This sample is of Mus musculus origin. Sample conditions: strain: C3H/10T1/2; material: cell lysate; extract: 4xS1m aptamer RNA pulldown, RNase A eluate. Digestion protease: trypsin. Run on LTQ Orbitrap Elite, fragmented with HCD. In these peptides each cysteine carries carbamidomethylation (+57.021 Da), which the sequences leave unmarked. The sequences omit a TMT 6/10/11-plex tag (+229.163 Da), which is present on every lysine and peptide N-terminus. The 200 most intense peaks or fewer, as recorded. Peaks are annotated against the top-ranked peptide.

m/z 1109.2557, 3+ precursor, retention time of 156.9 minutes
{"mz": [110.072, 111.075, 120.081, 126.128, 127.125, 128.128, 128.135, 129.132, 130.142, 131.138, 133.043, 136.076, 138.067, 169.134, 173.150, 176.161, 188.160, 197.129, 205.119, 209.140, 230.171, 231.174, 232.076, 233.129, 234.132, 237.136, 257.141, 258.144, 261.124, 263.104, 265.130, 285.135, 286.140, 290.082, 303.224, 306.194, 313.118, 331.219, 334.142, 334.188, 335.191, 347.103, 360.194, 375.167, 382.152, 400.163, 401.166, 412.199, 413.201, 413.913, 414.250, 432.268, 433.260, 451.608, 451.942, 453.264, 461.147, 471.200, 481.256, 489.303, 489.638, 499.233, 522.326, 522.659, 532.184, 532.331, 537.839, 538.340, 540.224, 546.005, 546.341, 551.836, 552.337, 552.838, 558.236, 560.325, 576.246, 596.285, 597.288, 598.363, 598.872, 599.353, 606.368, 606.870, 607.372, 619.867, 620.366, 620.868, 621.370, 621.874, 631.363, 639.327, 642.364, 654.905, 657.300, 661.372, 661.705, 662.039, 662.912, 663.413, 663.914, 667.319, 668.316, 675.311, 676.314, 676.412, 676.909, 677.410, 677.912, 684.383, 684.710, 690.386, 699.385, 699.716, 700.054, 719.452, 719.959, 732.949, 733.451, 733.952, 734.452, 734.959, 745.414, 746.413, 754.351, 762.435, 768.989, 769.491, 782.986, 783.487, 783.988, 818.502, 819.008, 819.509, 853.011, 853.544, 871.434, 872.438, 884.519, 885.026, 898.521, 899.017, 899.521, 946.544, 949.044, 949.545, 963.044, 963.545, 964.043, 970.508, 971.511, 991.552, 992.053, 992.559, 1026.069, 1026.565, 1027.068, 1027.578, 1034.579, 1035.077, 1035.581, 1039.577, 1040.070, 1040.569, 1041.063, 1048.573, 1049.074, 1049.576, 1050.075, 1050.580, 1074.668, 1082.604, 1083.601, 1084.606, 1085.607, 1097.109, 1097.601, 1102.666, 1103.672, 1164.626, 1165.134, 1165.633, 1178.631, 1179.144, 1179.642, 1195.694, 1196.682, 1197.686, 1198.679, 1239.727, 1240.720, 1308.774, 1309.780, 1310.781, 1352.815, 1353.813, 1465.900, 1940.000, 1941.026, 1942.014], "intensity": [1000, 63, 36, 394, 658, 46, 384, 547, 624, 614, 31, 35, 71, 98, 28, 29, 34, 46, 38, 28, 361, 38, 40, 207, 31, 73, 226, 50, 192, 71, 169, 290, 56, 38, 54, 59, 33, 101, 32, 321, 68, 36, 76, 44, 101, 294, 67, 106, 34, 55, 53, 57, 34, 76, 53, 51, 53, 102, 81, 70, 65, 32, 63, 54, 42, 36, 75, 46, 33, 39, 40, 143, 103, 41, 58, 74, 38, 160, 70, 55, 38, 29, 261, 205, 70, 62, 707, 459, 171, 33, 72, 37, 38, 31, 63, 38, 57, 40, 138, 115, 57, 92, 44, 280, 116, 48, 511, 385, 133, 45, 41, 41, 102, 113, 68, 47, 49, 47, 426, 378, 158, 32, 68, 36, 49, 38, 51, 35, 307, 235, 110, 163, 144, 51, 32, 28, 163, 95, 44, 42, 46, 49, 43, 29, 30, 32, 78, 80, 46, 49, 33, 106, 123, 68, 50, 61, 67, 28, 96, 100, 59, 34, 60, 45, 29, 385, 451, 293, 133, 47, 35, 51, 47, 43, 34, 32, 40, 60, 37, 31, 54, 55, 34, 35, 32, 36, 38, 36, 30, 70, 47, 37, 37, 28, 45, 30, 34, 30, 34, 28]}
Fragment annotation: 110.072: immonium H, 620.366: b7^2+, 127.125: tag reporter, 130.142: tag reporter, 131.138: tag reporter, 129.132: tag reporter, 676.909: b8^2+, 620.868: b7^2+ M+1, 1049.074: b15^2+ M+1, 733.451: b9^2+, 126.128: tag reporter, 677.410: b8^2+ M+1, 1048.573: b15^2+, 128.135: tag reporter, 733.952: b9^2+ M+1, 230.171: intact tag, 334.188: PVH internal, 782.986: b10^2+, 400.163: HFD internal, 1049.576: b15^2+ M+2, 285.135: HF internal, 675.311: y6, 783.487: b10^2+ M+1, 257.141: HF-CO internal, 233.129: PY-CO internal, 261.124: PY internal, 621.370: b7^2+ M+2, 818.502: b11^2+, 871.434: y8, 596.285: PVHFD internal, 734.452: b9^2+ M+2, 819.008: b11^2+ M+1, 551.836: b6^2+, 1050.075: b15^2+ M+3, 677.912: b8^2+ M+2, 992.053: b14^2+ M+1, 676.314: y6 M+1, 783.988: b10^2+ M+2, 991.552: b14^2+, 552.337: b6^2+ M+1, 471.200: HFDA internal, 331.219: b1, 169.134: VP-CO internal, 872.438: y8 M+1, 667.319: PVHFDA internal, 481.256: PVHF internal, 963.545: b13^2+ M+1, 963.044: b13^2+, 360.194: PYV internal, 560.325: b3, 237.136: VH internal, 631.363: b4, 263.104: FD internal, 1239.727: b7, 597.288: PVHFD internal M+1, 335.191: PVH internal M+1, 992.559: b14^2+ M+2, 745.414: b5, 401.166: HFD internal M+1, 657.300: y6-H2O, 111.075: immonium H M+1, 1102.666: b6, 1040.070: b15-NH3^2+, 432.268: b2, 286.140: HF internal M+1, 303.224: a1, 461.147: CEGN internal, 819.509: b11^2+ M+2, 258.144: y3-H2O, 970.508: y9, 899.017: b12^2+ M+1, 1240.720: b7 M+1, 898.521: b12^2+, 197.129: VP internal, 964.043: b13^2+ M+2, 128.128: tag reporter, 1352.815: b8, 1040.569: b15-NH3^2+ M+1, 375.167: NPY internal, 899.521: b12^2+ M+2, 552.838: b6^2+ M+2, 232.076: AC internal, 205.119: y2, 231.174: intact tag M+1, 290.082: CE internal, 1103.672: b6 M+1, 746.413: b5 M+1, 120.081: immonium F, 532.331: a3, 347.103: CEG internal, 1074.668: a6, 136.076: immonium Y, 1039.577: b15-H2O^2+, 1178.631: b17^2+, 433.260: VPVH internal, 1465.900: b9, 621.874: b7^2+ M+3, 971.511: y9 M+1, 734.959: b9^2+ M+3, 499.233: VHFD internal, 1097.109: b16^2+, 334.142: FDA internal, 133.043: immonium C(cam), 234.132: PY-CO internal M+1, 1353.813: b8 M+1, 1041.063: b15-NH3^2+ M+2, 209.140: VH-CO internal
Hits:
* TTQANKHIIVACEGNPYVPVHFDASV - almost certain, 99%
PTMs: only the fixed ones | Chemical formula: C143[13C]8H235N37[15N]2O43S | Explained intensity: 76% | Backbone bonds with an ion: 20 of 25 | Source protein: Ribonuclease pancreatic (RNASE1, P61823) | Protein positions: 125-150 | Observed mass: 3324.745 Da